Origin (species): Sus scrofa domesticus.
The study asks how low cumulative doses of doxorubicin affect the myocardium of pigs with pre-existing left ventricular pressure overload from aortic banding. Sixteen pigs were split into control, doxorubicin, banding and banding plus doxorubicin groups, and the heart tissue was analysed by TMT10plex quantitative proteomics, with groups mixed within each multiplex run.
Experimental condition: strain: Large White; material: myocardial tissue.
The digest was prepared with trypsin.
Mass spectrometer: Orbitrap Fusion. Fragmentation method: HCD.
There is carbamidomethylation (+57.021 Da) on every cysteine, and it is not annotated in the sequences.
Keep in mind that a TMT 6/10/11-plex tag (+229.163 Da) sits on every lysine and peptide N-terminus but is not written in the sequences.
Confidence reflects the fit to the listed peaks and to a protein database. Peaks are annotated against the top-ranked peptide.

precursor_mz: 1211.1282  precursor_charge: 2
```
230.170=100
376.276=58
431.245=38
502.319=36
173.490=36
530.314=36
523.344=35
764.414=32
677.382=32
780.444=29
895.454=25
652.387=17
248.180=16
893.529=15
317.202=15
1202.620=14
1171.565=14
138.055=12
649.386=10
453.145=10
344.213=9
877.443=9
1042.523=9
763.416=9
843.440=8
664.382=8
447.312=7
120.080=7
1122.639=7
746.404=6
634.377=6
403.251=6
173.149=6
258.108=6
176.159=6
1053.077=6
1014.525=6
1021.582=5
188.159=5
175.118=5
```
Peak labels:
m/z 120.080: imm(F)
m/z 230.170: intact tag
m/z 258.108: internal EQ
m/z 317.202: b(1)
m/z 376.276: y(1)
m/z 403.251: a(2)
m/z 431.245: b(2)
m/z 502.319: a(3)
m/z 523.344: y(2)
m/z 530.314: b(3)
m/z 634.377: y(3)-H2O
m/z 649.386: a(4)
m/z 652.387: y(3)
m/z 677.382: b(4)
m/z 746.404: b(5)-H2O
m/z 763.416: y(4)-NH3
m/z 764.414: b(5)
m/z 780.444: y(4)
m/z 877.443: b(6)-H2O
m/z 893.529: y(5)
m/z 895.454: b(6)
m/z 1014.525: a(7)
m/z 1021.582: y(6)
m/z 1042.523: b(7)
m/z 1122.639: y(7)
m/z 1171.565: b(8)
m/z 1202.620: parent-NH3^2+
Possible identities:
* SNVFSMFEQTQIQEFK (firm)
Mods: only the fixed ones; Theoretical neutral mass: 2420.2452 Da; Cleavages seen: 15 of 15; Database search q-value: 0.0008; From protein: MYL2 (MYL2, Q8MHY0); Cleavage: one end was not made by the enzyme; Stretches of unproven order: none